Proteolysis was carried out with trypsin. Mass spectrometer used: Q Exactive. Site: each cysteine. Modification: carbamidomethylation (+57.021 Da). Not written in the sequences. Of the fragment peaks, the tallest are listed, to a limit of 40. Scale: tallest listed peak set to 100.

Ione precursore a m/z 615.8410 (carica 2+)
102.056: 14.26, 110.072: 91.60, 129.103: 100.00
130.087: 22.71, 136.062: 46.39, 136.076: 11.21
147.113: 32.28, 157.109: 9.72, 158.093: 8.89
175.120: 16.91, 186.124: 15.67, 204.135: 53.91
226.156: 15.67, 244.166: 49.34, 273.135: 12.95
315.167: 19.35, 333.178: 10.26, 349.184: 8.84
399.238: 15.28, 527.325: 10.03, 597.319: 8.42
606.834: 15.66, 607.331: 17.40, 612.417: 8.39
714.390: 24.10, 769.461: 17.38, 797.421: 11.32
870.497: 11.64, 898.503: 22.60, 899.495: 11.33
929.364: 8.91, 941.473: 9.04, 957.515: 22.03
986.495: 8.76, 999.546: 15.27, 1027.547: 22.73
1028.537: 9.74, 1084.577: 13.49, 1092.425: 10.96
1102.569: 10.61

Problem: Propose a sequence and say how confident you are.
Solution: RIEKLEEEGK
Reliability: confident

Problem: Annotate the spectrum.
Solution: 102.06 is imm(E), 129.10 is y1-H2O, 130.09 is y1-NH3, 147.11 is y1, 186.12 is y2-H2O, 204.14 is y2, 315.17 is y3-H2O, 333.18 is y3, 399.24 is b3, 606.83 is prec-H2O++, 607.33 is prec-NH3++, 769.46 is b6, 898.50 is b7, 999.55 is a8, 1027.55 is b8, 1084.58 is b9

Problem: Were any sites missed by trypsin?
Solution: 2 missed: after R1 and K4.